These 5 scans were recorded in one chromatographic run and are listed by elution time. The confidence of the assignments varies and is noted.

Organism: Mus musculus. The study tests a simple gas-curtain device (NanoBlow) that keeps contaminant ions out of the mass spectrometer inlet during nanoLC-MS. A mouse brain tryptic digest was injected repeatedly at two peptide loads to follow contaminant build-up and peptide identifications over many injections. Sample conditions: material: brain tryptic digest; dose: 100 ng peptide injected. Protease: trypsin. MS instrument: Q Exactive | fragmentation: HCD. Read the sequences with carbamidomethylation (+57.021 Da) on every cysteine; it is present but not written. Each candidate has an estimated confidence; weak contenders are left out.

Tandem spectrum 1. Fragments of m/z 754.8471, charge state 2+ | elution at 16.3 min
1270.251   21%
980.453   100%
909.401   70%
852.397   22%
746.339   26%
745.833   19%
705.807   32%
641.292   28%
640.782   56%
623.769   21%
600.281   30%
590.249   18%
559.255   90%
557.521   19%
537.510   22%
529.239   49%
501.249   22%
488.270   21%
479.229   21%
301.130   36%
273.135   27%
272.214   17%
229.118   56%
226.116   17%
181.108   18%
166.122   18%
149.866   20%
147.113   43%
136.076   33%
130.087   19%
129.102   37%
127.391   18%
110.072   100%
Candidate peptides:
- VEYHAGGSTQNSMK	99%
Fragment ions: imm(H) at 110.072 | y1-H2O at 129.102 | y1-NH3 at 130.087 | imm(Y) at 136.076 | y1 at 147.113 | b2 at 229.118 | int. YH-CO at 273.135 | int. YH at 301.130 | y4 at 479.229 | a4 at 501.249 | b4 at 529.239 | y11++ at 559.255 | y5-NH3 at 590.249 | b5 at 600.281 | y12++ at 640.782 | p-H2O++ at 745.833 | p-NH3++ at 746.339 | y8 at 852.397 | y9 at 909.401 | y10 at 980.453

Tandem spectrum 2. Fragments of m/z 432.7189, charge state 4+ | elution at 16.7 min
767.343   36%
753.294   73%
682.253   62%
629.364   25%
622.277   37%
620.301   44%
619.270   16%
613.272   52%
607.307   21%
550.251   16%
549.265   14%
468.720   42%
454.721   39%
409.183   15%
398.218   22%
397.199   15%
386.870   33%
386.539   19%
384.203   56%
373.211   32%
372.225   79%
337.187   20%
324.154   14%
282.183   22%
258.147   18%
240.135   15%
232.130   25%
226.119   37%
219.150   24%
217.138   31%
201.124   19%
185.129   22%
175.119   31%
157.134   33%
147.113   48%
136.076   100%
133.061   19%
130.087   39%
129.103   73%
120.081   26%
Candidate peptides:
- DSHTRTTHYGSLPQK	90%
Fragment ions: y1-H2O at 129.103 | y1-NH3 at 130.087 | imm(Y) at 136.076 | y1 at 147.113 | y2-NH3 at 258.147 | y3 at 372.225 | b8++ at 468.720 | b9++ at 550.251 | b11-H2O++ at 613.272 | b11++ at 622.277 | y6 at 629.364

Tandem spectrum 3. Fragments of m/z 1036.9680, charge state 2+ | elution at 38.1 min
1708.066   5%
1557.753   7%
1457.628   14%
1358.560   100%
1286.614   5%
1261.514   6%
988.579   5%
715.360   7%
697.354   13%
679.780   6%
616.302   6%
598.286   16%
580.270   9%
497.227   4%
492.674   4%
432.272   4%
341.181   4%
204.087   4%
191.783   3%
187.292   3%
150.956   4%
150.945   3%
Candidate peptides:
- AADGTTVVPPEEEEEEEGGK	60%
- something unlisted	40%
Fragment ions: b7-H2O at 598.286 | b7 at 616.302 | y12++ at 679.780 | b8-H2O at 697.354 | b8 at 715.360 | y11 at 1261.514 | y12 at 1358.560 | y13 at 1457.628

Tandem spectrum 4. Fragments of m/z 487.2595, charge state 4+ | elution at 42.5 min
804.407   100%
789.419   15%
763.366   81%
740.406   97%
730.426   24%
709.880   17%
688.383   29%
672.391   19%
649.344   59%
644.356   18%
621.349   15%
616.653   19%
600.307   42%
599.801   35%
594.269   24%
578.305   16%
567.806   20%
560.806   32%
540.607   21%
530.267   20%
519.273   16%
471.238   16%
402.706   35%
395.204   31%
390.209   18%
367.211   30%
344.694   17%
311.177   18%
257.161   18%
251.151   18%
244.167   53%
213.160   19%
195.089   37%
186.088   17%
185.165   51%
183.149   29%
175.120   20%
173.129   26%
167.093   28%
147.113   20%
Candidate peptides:
- VNIHGGAVSLGHPIGM[Oxidation]SGAR	90%
Fragment ions: y1 at 175.120 | int. GGA at 186.088 | y4 at 390.209 | int. SLGH at 395.204 | y8++ at 402.706 | y9++ at 471.238 | y6-CH4SO at 530.267 | y17+++ at 540.607 | y12-CH4SO++ at 567.806 | b6 at 578.305 | y6 at 594.269 | y12++ at 599.801 | y12++ iso1 at 600.307 | a7 at 621.349 | b7 at 649.344 | y8-CH4SO at 740.406 | y8 at 804.407

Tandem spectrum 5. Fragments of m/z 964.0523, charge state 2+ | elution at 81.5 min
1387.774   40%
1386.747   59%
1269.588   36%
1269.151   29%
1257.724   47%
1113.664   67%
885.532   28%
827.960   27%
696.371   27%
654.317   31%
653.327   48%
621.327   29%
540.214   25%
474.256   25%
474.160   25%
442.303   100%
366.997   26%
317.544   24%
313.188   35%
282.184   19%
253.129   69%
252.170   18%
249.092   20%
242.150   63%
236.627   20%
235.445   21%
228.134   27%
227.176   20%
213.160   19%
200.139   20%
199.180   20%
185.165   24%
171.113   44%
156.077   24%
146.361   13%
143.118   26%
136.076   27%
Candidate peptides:
- VLQSLGSEPIQYAVPVVK	60%
- something unlisted	40%
Fragment ions: imm(Y) at 136.076 | a2 at 185.165 | b2 at 213.160 | y4 at 442.303 | y10 at 1113.664 | b13 at 1386.747